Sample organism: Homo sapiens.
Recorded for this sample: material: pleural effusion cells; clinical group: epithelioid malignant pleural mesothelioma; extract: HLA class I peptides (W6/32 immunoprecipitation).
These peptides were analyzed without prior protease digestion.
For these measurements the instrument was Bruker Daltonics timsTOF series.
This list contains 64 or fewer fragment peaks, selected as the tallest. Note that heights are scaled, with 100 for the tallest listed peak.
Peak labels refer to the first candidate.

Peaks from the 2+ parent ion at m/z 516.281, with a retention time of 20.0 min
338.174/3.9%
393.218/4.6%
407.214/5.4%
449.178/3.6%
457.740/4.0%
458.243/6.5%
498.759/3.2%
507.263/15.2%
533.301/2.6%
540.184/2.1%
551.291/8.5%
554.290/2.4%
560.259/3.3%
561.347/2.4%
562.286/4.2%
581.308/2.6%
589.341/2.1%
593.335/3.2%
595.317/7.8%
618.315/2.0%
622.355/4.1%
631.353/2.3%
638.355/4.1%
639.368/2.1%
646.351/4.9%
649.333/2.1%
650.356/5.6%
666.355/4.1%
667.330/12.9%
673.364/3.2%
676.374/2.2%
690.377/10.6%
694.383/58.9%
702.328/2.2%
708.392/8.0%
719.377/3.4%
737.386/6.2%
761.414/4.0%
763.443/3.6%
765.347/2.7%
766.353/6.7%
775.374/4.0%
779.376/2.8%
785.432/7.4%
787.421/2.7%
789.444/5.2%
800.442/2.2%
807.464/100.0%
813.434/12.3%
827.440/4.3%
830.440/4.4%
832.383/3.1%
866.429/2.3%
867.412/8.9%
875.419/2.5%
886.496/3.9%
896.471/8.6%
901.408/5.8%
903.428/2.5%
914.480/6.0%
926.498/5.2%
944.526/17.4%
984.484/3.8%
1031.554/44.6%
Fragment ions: 338.174 (b3) | 407.214 (b7²⁺) | 457.740 (b8²⁺) | 507.263 (p-H2O²⁺) | 593.335 (y5) | 595.317 (b5) | 649.333 (b6-NH3) | 666.355 (b6) | 676.374 (y6-H2O) | 694.383 (y6) | 785.432 (a7) | 789.444 (y7-H2O) | 807.464 (y7) | 813.434 (b7) | 896.471 (b8-H2O) | 914.480 (b8) | 926.498 (y8-H2O) | 944.526 (y8) | 1031.554 (p)
Candidate peptides:
#1 SHITRAFTV: 99%
Modified residues: none
Elemental formula: C46H74N14O13
Monoisotopic mass: 1030.5560 Da
Matched intensity: 62%
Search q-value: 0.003
From protein: NPC intracellular cholesterol transporter 1 (NPC1, O15118)
Location: 1169-1177
Neutral mass: 1030.547 Da
Order not shown by the fragments: none